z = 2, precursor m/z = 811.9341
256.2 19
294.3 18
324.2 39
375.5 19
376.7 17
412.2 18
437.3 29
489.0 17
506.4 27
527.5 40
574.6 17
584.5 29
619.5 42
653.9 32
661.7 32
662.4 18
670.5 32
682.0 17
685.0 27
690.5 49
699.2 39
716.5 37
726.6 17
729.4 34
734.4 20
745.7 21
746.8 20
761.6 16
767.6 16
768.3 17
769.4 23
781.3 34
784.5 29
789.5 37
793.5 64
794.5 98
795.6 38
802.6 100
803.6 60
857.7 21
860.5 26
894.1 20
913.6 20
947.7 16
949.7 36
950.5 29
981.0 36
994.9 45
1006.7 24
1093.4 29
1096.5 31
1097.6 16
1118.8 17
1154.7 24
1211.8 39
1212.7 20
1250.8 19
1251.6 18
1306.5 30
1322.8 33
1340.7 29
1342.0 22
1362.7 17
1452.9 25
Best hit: (cam)-LLQDFFNGKELNK
Chance of being right: 85%
Could also be: none
Mods: carbamidomethylation on the N-terminus; Molecular formula: C74H115N19O22; Observed mass: 1621.854 Da
Fragment annotation:
* 527.5 = b4+
* 670.5 = y11++
* 682.0 = b11++
* 802.6 = y7+
* 949.7 = y8+
* 1211.8 = y10+
* 1212.7 = y10+ M+1
* 1362.7 = b11+
* 1452.9 = y12+

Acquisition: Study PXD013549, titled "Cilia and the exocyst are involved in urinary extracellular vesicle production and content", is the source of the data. Material from Canis lupus familiaris was analysed. The digesting enzyme was trypsin. The instrument used was LTQ Orbitrap Elite. Fragments were measured at unit resolution, so match them within 0.5 m/z.